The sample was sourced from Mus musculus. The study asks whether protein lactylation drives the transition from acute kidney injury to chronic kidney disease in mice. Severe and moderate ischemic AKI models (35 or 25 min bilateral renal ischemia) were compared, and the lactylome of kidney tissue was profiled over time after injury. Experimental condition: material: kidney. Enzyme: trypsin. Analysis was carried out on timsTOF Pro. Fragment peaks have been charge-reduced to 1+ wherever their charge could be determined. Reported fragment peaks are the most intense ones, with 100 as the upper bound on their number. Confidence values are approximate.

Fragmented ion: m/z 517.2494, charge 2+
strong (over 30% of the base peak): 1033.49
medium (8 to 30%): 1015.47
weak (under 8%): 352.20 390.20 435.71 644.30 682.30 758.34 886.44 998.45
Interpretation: HK[+86.0368]YENKE [very weak, 35%]
Observed mass: 1032.484 Da
Ions assigned: b2 at 352.20; y3 at 390.20; b4 at 644.30; y5 at 682.30; b5 at 758.34; b6 at 886.44; parent at 1033.49